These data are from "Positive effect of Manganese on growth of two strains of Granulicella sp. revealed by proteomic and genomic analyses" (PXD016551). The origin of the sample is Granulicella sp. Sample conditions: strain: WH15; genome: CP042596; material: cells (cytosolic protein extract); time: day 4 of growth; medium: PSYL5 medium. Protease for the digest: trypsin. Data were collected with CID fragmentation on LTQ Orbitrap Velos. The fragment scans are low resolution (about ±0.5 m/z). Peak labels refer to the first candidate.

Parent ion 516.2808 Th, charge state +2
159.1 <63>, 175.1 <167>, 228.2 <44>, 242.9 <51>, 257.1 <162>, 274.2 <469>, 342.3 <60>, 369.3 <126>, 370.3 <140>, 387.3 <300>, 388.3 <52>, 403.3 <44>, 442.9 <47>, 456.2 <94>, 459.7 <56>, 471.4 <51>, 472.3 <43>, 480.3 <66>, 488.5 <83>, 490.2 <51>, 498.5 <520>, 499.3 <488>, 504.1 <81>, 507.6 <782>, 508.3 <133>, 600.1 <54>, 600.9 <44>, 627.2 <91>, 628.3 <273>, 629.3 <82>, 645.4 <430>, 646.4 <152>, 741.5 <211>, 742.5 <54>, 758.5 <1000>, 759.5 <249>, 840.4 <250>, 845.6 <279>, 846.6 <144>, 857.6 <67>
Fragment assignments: 758.5 y6, 507.6 prec-H2O++, 274.2 b2 or y2, 645.4 y5, 387.3 y3 or b3, 845.6 y7, 759.5 y6 13C, 741.5 y6-NH3, 175.1 y1, 646.4 y5 13C, 846.6 y7 13C, 370.3 y3-NH3, 369.3 b3-H2O, 857.6 b7, 742.5 y6-NH3 13C
Match: WSLEEIVR
Probability: 0.99
Elemental formula: C47H74N12O14
Theoretical neutral mass: 1030.5447 Da
Precursor error: +2.2 ppm
Intensity explained: 61%
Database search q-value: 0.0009
Precursor neutral mass: 1030.547 Da
Stretches of unproven order: E4-V7